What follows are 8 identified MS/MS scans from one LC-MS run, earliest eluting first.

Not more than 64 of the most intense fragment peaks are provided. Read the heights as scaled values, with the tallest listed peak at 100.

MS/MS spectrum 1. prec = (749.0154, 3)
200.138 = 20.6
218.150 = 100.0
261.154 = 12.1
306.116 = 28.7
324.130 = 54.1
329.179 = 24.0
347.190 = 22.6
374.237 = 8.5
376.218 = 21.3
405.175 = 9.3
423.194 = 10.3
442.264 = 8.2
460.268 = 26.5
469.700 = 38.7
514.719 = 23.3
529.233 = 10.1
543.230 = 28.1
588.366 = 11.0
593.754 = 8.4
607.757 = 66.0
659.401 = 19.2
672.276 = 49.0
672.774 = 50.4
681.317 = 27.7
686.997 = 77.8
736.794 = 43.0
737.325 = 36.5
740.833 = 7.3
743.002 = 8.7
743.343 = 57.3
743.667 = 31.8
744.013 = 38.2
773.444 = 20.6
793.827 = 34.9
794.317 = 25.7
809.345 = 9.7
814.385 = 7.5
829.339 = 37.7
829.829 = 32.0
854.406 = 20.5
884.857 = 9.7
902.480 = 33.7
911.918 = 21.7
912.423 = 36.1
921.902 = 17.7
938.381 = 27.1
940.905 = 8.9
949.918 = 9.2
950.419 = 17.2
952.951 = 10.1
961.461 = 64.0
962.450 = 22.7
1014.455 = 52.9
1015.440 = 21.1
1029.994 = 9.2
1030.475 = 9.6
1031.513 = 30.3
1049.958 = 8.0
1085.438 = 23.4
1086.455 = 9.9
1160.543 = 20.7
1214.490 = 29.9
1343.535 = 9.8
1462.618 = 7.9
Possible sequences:
  GEHVDRDEFEEENAKIEAK (prob. 0.99)
Modifications: none; Chemical formula: C94H145N27O37; Error: -2.3 ppm; From protein: DNA-directed RNA polymerase subunit beta' (rpoC, A1B017); Protein's organism: Paracoccus denitrificans; Order taken from the database: G1-E2, R6-D7
Peak identities: 200.14: y2-H2O | 218.15: y2 | 306.12: b3-H2O | 324.13: b3 | 329.18: y3-H2O | 347.19: y3 | 405.18: b7++ | 423.19: b4 | 442.26: y4-H2O | 460.27: y4 | 469.70: b8++ | 543.23: b9++ | 588.37: y5 | 607.76: b10++ | 659.40: y6 | 672.28: b11++ | 672.77: b11++ isotope | 736.79: b12++ | 743.00: precursor-H2O+++ | 743.34: precursor-NH3+++ | 773.44: y7 | 793.83: b13++ | 809.35: b7 | 829.34: b14++ | 854.41: y14++ | 884.86: b15-NH3++ | 902.48: y8 | 911.92: y15++ | 912.42: y15++ isotope | 938.38: b8 | 940.91: b16-H2O++ | 949.92: b16++ | 950.42: b16++ isotope | 952.95: y16-NH3++ | 961.46: y16++ | 1014.46: b17++ | 1029.99: y17++ | 1031.51: y9 | 1049.96: b18++ | 1085.44: b9 | 1214.49: b10 | 1343.54: b11

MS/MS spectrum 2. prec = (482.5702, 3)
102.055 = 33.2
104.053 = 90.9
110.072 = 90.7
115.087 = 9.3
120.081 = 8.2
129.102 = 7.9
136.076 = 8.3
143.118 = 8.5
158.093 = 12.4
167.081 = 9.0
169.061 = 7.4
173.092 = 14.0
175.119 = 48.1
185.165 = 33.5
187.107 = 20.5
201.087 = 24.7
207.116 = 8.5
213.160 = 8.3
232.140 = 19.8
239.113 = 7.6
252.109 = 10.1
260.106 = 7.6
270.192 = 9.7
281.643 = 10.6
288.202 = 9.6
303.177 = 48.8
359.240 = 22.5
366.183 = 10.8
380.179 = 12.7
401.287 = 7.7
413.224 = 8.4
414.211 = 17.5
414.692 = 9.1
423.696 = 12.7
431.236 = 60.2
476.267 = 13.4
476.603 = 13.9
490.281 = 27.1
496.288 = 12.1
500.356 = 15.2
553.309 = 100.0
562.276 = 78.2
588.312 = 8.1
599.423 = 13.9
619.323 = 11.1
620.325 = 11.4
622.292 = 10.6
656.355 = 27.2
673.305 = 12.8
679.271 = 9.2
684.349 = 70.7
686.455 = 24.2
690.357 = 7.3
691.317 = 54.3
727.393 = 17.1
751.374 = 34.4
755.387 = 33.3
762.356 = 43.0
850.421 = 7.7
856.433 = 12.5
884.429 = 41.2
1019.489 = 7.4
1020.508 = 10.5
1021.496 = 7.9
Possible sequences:
  RLPEGMAEMQAGR (prob. 0.99)
Modifications: none; Chemical formula: C58H100N20O19S2; Error: -1.9 ppm; From protein: Glyoxylate reductase (Pden_1941, A1B3E0); Protein's organism: Paracoccus denitrificans; Order taken from the database: R1-L2, P3-E4
Peak identities: 102.06: imm. E | 104.05: imm. M | 158.09: y1-NH3 | 173.09: int(AE-CO) | 175.12: y1 | 201.09: int(AE) | 232.14: y2 | 260.11: int(MQ) | 270.19: b2 | 281.64: y5++ | 303.18: y3 | 413.22: y4-H2O | 414.21: y4-NH3 | 431.24: y4 | 496.29: b4 | 553.31: b5 | 562.28: y5 | 656.36: a6 | 673.31: y6-H2O | 684.35: b6 | 691.32: y6 | 727.39: a7 | 755.39: b7 | 762.36: y7 | 856.43: a8 | 884.43: b8
Further peaks fit a co-eluting peptide: HNLQEHSVVLIR, charge 3, m/z 482.27; its peaks: 252.11: b2 | 288.20: y2 | 401.29: y3 | 500.36: y4 | 599.42: y5 | 622.29: b5 | 686.46: y6

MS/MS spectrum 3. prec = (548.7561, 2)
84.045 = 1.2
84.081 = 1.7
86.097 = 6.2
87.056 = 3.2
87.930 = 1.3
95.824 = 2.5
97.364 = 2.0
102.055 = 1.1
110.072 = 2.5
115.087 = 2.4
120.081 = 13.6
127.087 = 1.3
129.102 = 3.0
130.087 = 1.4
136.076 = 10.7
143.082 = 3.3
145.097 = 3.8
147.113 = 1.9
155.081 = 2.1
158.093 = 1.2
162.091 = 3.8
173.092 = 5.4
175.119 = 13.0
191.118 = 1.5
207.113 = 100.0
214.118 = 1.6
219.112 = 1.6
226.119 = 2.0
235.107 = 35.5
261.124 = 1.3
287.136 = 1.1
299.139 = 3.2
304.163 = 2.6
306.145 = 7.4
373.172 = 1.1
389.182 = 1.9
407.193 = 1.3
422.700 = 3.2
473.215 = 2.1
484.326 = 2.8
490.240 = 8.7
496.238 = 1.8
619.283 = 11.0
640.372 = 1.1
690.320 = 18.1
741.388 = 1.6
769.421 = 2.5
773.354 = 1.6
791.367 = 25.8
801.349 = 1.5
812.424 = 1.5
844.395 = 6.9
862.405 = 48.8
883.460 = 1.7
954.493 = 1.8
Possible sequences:
  SFATAEWER (prob. 0.99)
Modifications: none; Chemical formula: C49H69N13O16; Error: -0.8 ppm; From protein: UDP-N-acetylmuramoylalanine--D-glutamate ligase (murD, A1AZK7); Protein's organism: Paracoccus denitrificans; Order taken from the database: S1-F2
Peak identities: 84.05: imm. E-H2O | 102.06: imm. E | 120.08: imm. F | 145.10: int(AT-CO) | 155.08: int(AT-H2O) | 158.09: y1-NH3 | 173.09: int(AT) | 175.12: y1 | 191.12: int(FA-CO) | 207.11: a2 | 219.11: int(FA) | 235.11: b2 | 287.14: y2-NH3 | 304.16: y2 | 306.15: b3 | 373.17: int(ATAE) | 389.18: b4-H2O | 407.19: b4 | 422.70: y7-H2O++ | 473.22: y3-NH3 | 490.24: y3 | 496.24: y8-H2O++ | 619.28: y4 | 690.32: y5 | 773.35: y6-H2O | 791.37: y6 | 844.40: y7-H2O | 862.41: y7

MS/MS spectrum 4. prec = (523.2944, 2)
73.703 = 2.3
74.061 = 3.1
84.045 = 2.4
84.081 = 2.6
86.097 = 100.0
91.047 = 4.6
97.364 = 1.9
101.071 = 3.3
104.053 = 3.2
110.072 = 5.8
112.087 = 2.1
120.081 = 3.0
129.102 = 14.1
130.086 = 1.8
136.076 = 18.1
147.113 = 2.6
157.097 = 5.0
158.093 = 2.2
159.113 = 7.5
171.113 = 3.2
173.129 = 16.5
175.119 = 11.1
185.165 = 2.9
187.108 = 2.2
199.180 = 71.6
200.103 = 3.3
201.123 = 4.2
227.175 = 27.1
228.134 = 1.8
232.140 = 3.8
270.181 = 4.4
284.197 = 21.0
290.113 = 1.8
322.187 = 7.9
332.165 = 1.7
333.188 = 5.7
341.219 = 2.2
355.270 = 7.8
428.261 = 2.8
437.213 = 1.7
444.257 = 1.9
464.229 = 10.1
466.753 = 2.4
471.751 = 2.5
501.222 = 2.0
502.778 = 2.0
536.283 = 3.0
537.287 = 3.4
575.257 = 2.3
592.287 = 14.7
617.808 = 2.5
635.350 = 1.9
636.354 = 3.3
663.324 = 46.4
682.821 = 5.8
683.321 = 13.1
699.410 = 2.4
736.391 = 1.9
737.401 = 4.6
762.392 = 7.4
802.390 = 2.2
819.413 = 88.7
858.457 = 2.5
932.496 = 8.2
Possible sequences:
  LLGVAQMTGR (prob. 0.99)
Modifications: none; Chemical formula: C44H80N14O13S; Error: -0.7 ppm; From protein: Homoserine dehydrogenase (Pden_3678, A1B8A1); Protein's organism: Paracoccus denitrificans; Order taken from the database: none
Peak identities: 74.06: imm. T | 84.05: imm. Q-NH3 | 86.10: imm. L/I | 101.07: imm. Q | 104.05: imm. M | 112.09: imm. R-NH3 | 129.10: int(GV-CO) | 157.10: int(GV) | 158.09: y1-NH3 | 171.11: int(LG) | 175.12: y1 | 199.18: a2 | 200.10: int(AQ) | 227.18: b2 | 228.13: int(GVA) | 232.14: y2 | 270.18: int(LGV) | 284.20: b3 | 332.17: y6++ | 333.19: y3 | 341.22: int(LGVA) | 464.23: y4 | 466.75: y9++ | 575.26: y5-NH3 | 592.29: y5 | 663.32: y6 | 762.39: y7 | 802.39: y8-NH3 | 819.41: y8 | 932.50: y9

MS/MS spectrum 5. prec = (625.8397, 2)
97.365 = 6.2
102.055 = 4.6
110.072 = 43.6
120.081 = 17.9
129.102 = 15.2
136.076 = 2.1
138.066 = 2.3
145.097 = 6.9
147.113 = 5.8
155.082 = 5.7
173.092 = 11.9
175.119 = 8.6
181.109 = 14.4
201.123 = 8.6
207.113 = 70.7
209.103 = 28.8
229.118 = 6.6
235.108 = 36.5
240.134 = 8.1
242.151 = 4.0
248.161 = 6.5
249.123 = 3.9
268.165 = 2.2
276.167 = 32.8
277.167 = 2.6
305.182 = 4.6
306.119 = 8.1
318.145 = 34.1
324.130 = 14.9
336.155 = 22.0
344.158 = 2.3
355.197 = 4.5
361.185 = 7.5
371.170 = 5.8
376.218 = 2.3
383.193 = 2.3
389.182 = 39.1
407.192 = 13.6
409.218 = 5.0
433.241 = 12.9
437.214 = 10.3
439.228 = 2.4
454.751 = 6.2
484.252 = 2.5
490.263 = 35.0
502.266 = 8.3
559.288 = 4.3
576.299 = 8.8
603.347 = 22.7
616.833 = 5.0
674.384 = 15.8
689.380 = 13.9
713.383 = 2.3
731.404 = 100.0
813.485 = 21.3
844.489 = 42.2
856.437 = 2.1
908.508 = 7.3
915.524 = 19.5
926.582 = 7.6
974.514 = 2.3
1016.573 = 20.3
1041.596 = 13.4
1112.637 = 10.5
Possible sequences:
  SFTALGALGGQTK (prob. 0.90)
  SFTALGAIGGQTK (prob. 0.05)
These differ only by I and L, which have the same mass.
Modifications: none; Chemical formula: C55H91N15O18; Error: -1.4 ppm; From protein: Polysaccharide export protein (Pden_1559, A1B2B5); Protein's organism: Paracoccus denitrificans; Order taken from the database: S1-F2
Peak identities for the leading candidate: 120.08: imm. F | 129.10: y1-H2O | 145.10: int(TA-CO) | 147.11: y1 | 155.08: int(TA-H2O) | 173.09: int(TA) | 207.11: a2 | 235.11: b2 | 242.15: int(ALG) | 248.16: y2 | 249.12: int(FT) | 318.15: b3-H2O | 336.16: b3 | 344.16: int(GGQT) | 376.22: y3 | 389.18: b4-H2O | 407.19: b4 | 433.24: y4 | 490.26: y5 | 502.27: b5-H2O | 559.29: b6-H2O | 603.35: y6 | 616.83: precursor-H2O++ | 674.38: y7 | 731.40: y8 | 844.49: y9 | 915.52: y10 | 1016.57: y11

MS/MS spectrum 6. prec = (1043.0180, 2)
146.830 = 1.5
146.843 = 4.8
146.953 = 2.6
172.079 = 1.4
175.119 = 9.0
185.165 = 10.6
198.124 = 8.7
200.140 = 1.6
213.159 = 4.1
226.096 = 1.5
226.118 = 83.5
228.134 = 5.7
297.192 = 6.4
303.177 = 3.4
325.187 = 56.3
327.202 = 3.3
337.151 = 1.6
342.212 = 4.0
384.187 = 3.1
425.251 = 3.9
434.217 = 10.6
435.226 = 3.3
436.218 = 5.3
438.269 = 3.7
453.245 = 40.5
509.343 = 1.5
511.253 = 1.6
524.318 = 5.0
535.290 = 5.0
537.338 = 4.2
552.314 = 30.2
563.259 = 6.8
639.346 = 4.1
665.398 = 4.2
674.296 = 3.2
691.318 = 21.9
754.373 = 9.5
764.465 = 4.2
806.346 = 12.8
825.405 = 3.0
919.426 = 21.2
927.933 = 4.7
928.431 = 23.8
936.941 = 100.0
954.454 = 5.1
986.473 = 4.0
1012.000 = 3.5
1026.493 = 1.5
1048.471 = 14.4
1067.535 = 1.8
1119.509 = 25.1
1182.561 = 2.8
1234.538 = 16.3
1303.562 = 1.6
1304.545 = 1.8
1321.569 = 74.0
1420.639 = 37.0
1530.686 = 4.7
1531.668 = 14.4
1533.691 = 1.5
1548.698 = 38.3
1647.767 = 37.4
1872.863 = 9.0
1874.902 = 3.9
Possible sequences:
  LVPQVQVSDAELDQEMQR (prob. 0.99)
Modifications: none; Chemical formula: C87H145N25O32S; Error: +0.3 ppm; From protein: Parvulin-like PPIase (Pden_0899, A1B0G6); Protein's organism: Paracoccus denitrificans; Order taken from the database: P3-Q4
Peak identities: 175.12: y1 | 185.17: a2 | 198.12: int(PQ-CO) | 200.14: int(QV-CO) | 213.16: b2 | 226.12: int(PQ) | 228.13: int(QV) | 303.18: y2 | 325.19: int(VPQ) | 327.20: int(VQV) | 434.22: y3 | 438.27: b4 | 453.25: int(PQVQ) | 509.34: a5 | 537.34: b5 | 552.31: int(PQVQV) | 563.26: y4 | 639.35: int(PQVQVS) | 665.40: b6 | 674.30: y5-NH3 | 691.32: y5 | 764.47: b7 | 806.35: y6 | 919.43: y7 | 927.93: y16-H2O++ | 928.43: y16-NH3++ | 936.94: y16++ | 986.47: y17++ | 1048.47: y8 | 1119.51: y9 | 1234.54: y10 | 1303.56: y11-H2O | 1304.55: y11-NH3 | 1321.57: y11 | 1420.64: y12 | 1530.69: y13-H2O | 1531.67: y13-NH3 | 1548.70: y13 | 1647.77: y14 | 1872.86: y16

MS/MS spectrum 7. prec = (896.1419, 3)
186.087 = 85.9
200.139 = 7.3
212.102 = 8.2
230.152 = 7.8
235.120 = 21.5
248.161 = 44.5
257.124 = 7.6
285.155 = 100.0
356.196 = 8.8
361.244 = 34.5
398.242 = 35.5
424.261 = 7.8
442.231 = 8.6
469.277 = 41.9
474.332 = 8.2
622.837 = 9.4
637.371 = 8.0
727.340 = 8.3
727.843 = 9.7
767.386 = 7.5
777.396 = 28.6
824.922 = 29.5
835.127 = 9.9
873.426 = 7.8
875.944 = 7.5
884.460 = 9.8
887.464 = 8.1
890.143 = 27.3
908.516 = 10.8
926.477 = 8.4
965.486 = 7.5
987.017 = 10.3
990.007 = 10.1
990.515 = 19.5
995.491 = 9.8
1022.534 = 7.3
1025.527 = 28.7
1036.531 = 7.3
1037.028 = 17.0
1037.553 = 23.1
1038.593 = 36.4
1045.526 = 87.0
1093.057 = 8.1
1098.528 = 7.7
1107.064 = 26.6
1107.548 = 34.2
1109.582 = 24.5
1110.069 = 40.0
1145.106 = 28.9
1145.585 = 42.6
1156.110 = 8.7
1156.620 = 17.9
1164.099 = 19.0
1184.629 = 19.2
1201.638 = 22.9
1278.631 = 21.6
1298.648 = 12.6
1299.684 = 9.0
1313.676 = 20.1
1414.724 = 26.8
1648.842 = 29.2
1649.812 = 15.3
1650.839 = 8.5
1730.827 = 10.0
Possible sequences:
  GQVLAKPGSVTPHTEFEAEAYILTK (prob. 0.99)
Modifications: none; Chemical formula: C122H192N30O38; Error: +0.9 ppm; From protein: Elongation factor Tu (tuf1, A1B002); Protein's organism: Paracoccus denitrificans; Order taken from the database: G1-Q2, P7-T11, P12-H13, A18-E19, T24-K25
Peak identities: 186.09: b2 | 200.14: int(AK) | 230.15: y2-H2O | 235.12: int(PH) | 248.16: y2 | 285.16: b3 | 361.24: y3 | 398.24: b4 | 442.23: int(PGSVT) | 469.28: b5 | 474.33: y4 | 767.39: y13-H2O++ | 824.92: y14++ | 890.14: precursor-H2O+++ | 908.52: y8 | 990.01: b19++ | 990.52: b19++ isotope | 1025.53: b20++ | 1036.53: y19-H2O++ | 1037.03: y19-NH3++ | 1037.55: y9 | 1038.59: b11 | 1045.53: y19++ | 1098.53: b21-NH3++ | 1107.06: b21++ | 1109.58: y20++ | 1145.11: y21++ | 1184.63: y10 | 1201.64: y22++ | 1313.68: y11 | 1414.72: y12 | 1648.84: y14

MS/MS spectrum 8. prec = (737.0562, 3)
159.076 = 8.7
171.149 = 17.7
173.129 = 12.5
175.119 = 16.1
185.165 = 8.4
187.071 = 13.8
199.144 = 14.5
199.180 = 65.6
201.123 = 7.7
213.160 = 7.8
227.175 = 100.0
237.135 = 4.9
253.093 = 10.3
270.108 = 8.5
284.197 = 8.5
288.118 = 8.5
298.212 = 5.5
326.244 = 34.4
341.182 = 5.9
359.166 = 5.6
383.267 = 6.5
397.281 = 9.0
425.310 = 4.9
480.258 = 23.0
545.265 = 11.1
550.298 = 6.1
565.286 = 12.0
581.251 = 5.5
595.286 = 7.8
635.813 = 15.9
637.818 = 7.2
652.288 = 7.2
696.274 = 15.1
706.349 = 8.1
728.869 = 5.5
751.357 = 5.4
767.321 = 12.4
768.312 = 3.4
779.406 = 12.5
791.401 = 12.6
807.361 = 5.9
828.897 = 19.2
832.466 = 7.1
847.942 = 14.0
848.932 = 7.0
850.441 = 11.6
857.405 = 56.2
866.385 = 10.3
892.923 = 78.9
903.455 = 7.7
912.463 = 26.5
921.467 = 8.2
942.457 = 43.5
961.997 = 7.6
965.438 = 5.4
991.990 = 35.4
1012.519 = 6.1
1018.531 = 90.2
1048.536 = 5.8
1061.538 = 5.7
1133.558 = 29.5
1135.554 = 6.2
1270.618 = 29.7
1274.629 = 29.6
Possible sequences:
  LLVVAGPCSVHDPAAALDYAAR (prob. 0.90)
From protein: Phospho-2-dehydro-3-deoxyheptonate aldolase (Pden_4791, A1BBF8); Protein's organism: Paracoccus denitrificans
Peak identities: 171.15: int(VV-CO) | 175.12: y1 | 185.17: int(LV-CO) | 199.14: int(VV) | 199.18: a2 | 213.16: int(LV) | 227.18: b2 | 237.14: int(VH) | 253.09: int(HD) | 326.24: b3 | 383.27: int(LVVA) | 425.31: b4 | 480.26: y4 | 595.29: y5 | 635.81: y12++ | 728.87: y14++ | 779.41: y7 | 828.90: y16++ | 850.44: y8 | 857.41: y17++ | 892.92: y18++ | 942.46: y19++ | 991.99: y20++ | 1018.53: y10 | 1048.54: y21++ | 1133.56: y11 | 1270.62: y12

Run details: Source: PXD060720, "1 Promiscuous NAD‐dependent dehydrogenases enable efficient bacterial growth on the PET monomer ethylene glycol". Sample source (organism): Paracoccus denitrificans SD1. Conditions of this sample: material: cells. Enzymatic digestion was performed using trypsin. Instrument: Orbitrap Exploris 480, HCD.